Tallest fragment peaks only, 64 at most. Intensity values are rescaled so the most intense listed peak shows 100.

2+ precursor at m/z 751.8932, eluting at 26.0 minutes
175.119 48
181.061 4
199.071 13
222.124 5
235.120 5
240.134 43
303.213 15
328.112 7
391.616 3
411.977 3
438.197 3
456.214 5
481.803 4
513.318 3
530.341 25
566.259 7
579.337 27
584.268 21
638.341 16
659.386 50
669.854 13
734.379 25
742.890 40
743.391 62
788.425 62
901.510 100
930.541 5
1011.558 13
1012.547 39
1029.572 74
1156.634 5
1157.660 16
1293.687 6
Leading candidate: ESEKQLEENIKR
Probability correct: 0.99
PTMs: none
Theoretical neutral mass: 1501.7736 Da
Explained intensity: 81%
Bonds covered: 8 of 11
Source protein: Leucine-rich repeat-containing protein DDB_G0290503 isoform X1 (LOC106569441, A0ABM3CUI0)
Protein's organism: Salmo salar
Measured neutral mass: 1501.772 Da
Stretches of unproven order: E1-E3, N9-I10
Marked peaks:
175.119 48 y1
181.061 4 none
199.071 13 b2-18
222.124 5 none
235.120 5 none
240.134 43 none
303.213 15 y2
328.112 7 b3-18
391.616 3 none
411.977 3 none
438.197 3 none
456.214 5 b4-18
481.803 4 none
513.318 3 y4-17
530.341 25 y4
566.259 7 none
579.337 27 y9^2
584.268 21 b5-18
638.341 16 none
659.386 50 y5
669.854 13 none
734.379 25 none
742.890 40 parent-18^2
743.391 62 parent-17^2
788.425 62 y6
901.510 100 y7
930.541 5 none
1011.558 13 y8-18
1012.547 39 y8-17
1029.572 74 y8
1156.634 5 none
1157.660 16 y9
1293.687 6 none

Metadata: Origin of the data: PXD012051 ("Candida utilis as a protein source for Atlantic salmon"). Organism of origin: Salmo salar. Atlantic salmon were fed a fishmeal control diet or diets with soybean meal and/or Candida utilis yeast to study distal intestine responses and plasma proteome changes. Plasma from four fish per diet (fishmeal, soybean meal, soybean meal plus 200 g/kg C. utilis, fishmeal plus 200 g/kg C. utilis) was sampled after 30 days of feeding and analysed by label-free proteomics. Digestion protease: trypsin. Instrument = Q Exactive.